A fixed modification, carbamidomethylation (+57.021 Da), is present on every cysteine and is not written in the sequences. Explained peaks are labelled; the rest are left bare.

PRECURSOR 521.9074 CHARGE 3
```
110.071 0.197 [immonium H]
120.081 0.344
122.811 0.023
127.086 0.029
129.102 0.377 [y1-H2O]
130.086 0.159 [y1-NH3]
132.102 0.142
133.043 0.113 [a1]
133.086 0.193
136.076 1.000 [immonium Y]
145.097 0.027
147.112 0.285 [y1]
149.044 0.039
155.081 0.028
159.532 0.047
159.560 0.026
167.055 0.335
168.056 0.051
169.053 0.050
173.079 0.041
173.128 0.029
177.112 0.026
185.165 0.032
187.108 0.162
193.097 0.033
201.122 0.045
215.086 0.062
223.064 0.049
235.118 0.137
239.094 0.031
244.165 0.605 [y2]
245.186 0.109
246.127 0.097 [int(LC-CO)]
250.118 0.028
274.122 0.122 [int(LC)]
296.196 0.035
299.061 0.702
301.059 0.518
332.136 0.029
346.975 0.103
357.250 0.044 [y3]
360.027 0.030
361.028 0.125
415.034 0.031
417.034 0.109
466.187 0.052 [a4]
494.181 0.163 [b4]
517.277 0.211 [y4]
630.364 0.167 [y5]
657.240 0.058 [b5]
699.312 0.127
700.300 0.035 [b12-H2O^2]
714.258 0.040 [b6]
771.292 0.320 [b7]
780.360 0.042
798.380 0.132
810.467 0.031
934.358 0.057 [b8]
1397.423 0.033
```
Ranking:
- CVN[Ammonia-loss]HYGGYLCLPK (70%)
- something else (30%)
Neutral mass: 1562.700 Da

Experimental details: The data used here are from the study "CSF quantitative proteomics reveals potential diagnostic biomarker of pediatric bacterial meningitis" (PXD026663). The sample was prepared from Homo sapiens. The sample: material: cerebrospinal fluid. Protease used: trypsin. Which instrument? Q Exactive. The peak lists were processed by MaxQuant, which moves fragments of known charge to their 1+ m/z.